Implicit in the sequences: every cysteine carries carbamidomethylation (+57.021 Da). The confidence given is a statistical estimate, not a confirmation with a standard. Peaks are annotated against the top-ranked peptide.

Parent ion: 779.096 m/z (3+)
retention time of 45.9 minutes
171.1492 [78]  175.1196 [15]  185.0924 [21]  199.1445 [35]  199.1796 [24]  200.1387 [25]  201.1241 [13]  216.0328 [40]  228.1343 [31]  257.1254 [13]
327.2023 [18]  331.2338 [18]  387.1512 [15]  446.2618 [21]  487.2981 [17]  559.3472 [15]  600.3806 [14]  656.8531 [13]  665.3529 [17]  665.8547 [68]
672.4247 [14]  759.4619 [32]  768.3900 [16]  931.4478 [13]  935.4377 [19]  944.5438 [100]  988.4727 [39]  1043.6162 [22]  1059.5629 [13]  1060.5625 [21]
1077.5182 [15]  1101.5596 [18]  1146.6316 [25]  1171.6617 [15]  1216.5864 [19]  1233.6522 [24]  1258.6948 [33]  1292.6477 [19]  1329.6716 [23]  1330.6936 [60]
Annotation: 171.1492 is a2; 199.1445 is b2; 200.1387 is int(VQ-CO); 201.1241 is int(TV); 228.1343 is int(VQ); 257.1254 is int(QQ); 327.2023 is b3; 331.2338 is y3; 446.2618 is y4; 559.3472 is y5; 672.4247 is y6; 759.4619 is y7; 944.5438 is y9; 1043.6162 is y10; 1059.5629 is b10-H2O; 1060.5625 is b10-NH3; 1171.6617 is y12; 1258.6948 is y13; 1292.6477 is b13
Top hit: VVQQGVEHTVSGAVGQSLLDAIK (0.99)
Mods: none
Formula: C101H171N29O34
Explained intensity: 51%
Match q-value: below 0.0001
Order not fixed by the main ion series: Q4-V10, G12-A13, G15-Q16, A21-K23

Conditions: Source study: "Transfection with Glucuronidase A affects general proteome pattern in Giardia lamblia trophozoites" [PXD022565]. Organism: Giardia duodenalis assemblage B. Sample details: strain: WBC6; material: trophozoites; genotype: wild type (untransfected); medium: modified TYI-S-33. The peptides result from digestion with trypsin. Spectra from Q Exactive HF, fragmentation method HCD.